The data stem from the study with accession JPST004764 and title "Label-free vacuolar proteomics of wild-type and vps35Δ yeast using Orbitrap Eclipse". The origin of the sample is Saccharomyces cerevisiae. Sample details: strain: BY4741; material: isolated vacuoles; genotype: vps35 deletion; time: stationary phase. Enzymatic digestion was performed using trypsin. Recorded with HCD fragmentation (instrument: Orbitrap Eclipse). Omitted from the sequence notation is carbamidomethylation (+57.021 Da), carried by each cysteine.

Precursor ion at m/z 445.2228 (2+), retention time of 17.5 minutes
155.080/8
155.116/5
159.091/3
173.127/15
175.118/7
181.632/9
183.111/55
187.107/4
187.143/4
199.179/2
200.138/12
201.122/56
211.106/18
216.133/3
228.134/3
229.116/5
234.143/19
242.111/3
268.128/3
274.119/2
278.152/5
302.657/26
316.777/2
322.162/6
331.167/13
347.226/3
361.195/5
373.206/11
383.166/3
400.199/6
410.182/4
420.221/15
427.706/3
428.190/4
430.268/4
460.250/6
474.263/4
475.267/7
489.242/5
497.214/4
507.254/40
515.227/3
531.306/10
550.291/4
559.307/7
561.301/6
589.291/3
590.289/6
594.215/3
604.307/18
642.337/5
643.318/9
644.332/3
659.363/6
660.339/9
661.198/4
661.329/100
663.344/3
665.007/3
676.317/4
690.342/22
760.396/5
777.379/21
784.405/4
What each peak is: 234.143 [y2 +SK], 420.221 [y3 +W], 507.254 [y4 +S], 604.307 [y5 +P], 302.657 [y5++], 661.329 [y6 +G], 331.167 [y6++], 760.396 [y7 +V], 229.116 [b2 +EV], 216.133 [y2-H2O], 489.242 [y4-H2O], 643.318 [y6-H2O], 322.162 [y6-H2O++], 211.106 [b2-H2O], 268.128 [b3-H2O], 201.122 [a2], 155.080 [GP internal], 242.111 [GPS internal], 274.119 [SW internal], 428.190 [GPSW internal], 159.091 [imm(W)]
Suggested sequence: EVGPSWSK
Probability correct: 0.99
Could also be: -
Modifications: none | Monoisotopic mass: 888.4341 Da | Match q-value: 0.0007 | Species: Saccharomyces cerevisiae | Measured neutral mass: 888.431 Da | Order not fixed by the main ion series: S7-K8